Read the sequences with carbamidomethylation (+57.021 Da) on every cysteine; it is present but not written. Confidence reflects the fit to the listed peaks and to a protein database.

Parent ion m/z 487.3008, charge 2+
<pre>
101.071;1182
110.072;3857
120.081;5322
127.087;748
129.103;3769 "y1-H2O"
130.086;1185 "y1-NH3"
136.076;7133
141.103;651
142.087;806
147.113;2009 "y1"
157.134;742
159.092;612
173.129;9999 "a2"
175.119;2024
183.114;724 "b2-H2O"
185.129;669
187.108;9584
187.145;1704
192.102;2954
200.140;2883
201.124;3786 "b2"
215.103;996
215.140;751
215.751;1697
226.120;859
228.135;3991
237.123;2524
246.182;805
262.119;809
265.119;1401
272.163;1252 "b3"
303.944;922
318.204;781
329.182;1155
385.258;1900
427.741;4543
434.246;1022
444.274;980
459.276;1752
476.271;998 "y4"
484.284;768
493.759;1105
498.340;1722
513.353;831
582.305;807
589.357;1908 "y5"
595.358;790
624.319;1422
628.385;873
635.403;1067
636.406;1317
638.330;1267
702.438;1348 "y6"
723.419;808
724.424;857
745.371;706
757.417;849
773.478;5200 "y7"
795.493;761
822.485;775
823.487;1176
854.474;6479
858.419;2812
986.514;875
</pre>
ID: SLALLTVEK
ID confidence: almost certain
Other possibilities: none found
Mods: none; Formula: C44H80N10O14; Calculated mass: 972.5855 Da; Precursor mass error: +1.5 ppm; Intensity explained: 25%; Cleavages seen: 5 of 8; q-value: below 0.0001; From protein: Ubiquitin carboxyl-terminal hydrolase 19 (Usp19, Q3UJD6); Residues: 264-272; Measured neutral mass: 972.587 Da
Probably mixed in: LRDPLQVHLPLR [z=3] - y1 175.119, y3 385.258, y4 498.340, b5 595.358, y5 635.403, b6 723.419, b7 822.485

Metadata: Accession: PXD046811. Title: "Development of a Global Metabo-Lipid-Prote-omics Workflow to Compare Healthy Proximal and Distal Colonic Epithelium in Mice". The sample comes from Mus musculus. Proteins were proteolysed with trypsin. The measurements used Q Exactive HF-X as the mass spectrometer and HCD for fragmentation.